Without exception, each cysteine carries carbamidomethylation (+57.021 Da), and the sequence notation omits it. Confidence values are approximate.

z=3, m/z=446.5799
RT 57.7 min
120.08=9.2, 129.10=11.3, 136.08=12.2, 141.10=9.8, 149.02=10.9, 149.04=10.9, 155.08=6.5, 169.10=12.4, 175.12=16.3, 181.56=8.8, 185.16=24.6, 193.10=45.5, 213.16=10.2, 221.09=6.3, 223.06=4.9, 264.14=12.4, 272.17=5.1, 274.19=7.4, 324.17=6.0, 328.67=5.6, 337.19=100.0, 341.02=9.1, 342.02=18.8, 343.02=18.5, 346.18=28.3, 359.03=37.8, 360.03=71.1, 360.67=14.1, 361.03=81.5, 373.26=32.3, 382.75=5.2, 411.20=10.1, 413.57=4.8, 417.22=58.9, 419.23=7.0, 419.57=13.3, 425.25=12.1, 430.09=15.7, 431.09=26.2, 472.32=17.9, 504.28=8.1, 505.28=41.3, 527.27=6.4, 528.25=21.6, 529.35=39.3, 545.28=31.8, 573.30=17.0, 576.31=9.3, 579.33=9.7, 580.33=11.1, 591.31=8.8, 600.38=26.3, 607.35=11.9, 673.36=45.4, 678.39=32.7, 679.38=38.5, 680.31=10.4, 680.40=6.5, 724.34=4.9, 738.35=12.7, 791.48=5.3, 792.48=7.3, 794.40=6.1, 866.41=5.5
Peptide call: KEVFSM(+15.99)AGVVVR [high, 99%]
Elemental formula: C59H100N16O17S | Calculated monoisotopic mass: 1336.7173 Da | Error: +0.4 ppm | Bond coverage: 8 of 11 | Measured neutral mass: 1336.718 Da | Cleavage: one end was not made by the enzyme
Fragment ions: 529.35 (y5); 373.26 (y3); 600.38 (y6); 472.32 (y4); 573.30 (b5-H2O); 175.12 (y1); 360.67 (b6-H2O++); 738.35 (b6); 425.25 (prec-CH4SO+++); 120.08 (immonium F); 591.31 (b5); 504.28 (b4); 274.19 (y2); 866.41 (b8)

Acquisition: Organism of origin: Mus musculus. Sample conditions: strain: immortalized bone-marrow-derived macrophages (iBMDM); material: cells; genotype: wild type; treatment: Pam3CSK4 priming then transfected Kdo2-lipid A (double stimulation); time: 6 h priming then 24 h transfection. The digestion used trypsin. Tandem mass spectra were obtained on LTQ Orbitrap Elite by means of HCD fragmentation.